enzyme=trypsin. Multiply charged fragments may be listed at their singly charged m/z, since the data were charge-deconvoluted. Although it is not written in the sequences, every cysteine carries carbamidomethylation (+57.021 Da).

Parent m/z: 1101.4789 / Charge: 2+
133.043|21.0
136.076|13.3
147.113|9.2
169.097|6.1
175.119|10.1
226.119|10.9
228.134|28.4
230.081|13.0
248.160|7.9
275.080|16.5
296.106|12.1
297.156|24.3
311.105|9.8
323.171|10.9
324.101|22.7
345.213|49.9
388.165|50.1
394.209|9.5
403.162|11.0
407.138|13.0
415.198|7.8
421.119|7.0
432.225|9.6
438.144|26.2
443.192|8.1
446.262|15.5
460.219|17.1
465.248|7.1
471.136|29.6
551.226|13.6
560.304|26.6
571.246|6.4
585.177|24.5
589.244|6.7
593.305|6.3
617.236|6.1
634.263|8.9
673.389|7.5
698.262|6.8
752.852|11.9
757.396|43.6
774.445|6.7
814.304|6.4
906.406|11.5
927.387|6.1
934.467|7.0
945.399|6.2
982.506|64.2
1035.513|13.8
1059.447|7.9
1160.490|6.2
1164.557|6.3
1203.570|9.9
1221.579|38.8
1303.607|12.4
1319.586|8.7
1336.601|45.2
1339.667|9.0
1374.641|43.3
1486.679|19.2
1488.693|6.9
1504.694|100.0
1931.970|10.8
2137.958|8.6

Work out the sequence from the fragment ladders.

The precursor at m/z 1101.4789, charge 2+, has a neutral mass of 2200.943 Da.

Here is the y series, read from the C-terminus and starting from water plus a proton (19.018):
y1 147.113: +128.095 = K
y2 248.160: +101.047 = T
y3 345.213: +97.053 = P
y4 446.262: +101.049 = T
y5 560.304: +114.042 = N
y6 673.389: +113.085 = L/I
y8 934.467: +261.078 = a gap that fits C(+57.02) + T, or M(+15.99) + N (order open)
y9 1035.513: +101.046 = T
y10 1164.557: +129.044 = E
y11 1221.579: +57.022 = G
y12 1336.601: +115.022 = maybe D
y14 1504.694: +168.093 = a gap that fits A + P (order open)
How far from the last y ion to MH+? 697.26 = a gap, left open

For the b series, read from the N-terminus and start from a proton (1.007):
b2 228.134: +227.127 = a gap that fits A + R, or L/I + N, or Q + V (order open)
b3 388.165: +160.031 = C(+57.02)
b4 551.226: +163.061 = Y
b5 698.262: +147.036 = M(+15.99)

Sequence with mass gaps: <227.127>CYM(ox)<168.093><115.022>GET<261.078>LNTPTK. I and L are not distinguished.

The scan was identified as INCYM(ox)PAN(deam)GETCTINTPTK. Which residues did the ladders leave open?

227.127 Da is IN, whose residues add up to 227.127.
168.093 Da is PA, whose residues add up to 168.090.
115.022 Da is N(deam), whose residues add up to 115.027.
261.078 Da is C(cam)T, whose residues add up to 261.078.
Calculated mass 2200.944 Da; observed 2200.943 Da.

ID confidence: 99%
Fragment ions:
- 1504.69: y14
- 388.17: b3
- 345.21: y3
- 1336.60: y12
- 1221.58: y11
- 471.14: internal CYM(ox)
- 228.13: b2
- 560.30: y5
- 438.14: internal NCY
- 585.18: internal NCYM(ox)
- 324.10: internal CY
- 133.04: imm C(cam)
- 1486.68: y14-H2O
- 275.08: internal NC
- 446.26: y4
- 1035.51: y9
- 551.23: b4
- 136.08: imm Y
- 296.11: internal CY-CO
- 752.85: y14++
- 1203.57: y11-H2O
- 311.11: internal YM(ox)
- 147.11: y1
- 634.26: b5-CH4SO
- 1319.59: y12-NH3
- 248.16: y2
- 673.39: y6
- 934.47: y8
- 698.26: b5
- 1164.56: y10
- 169.10: internal PA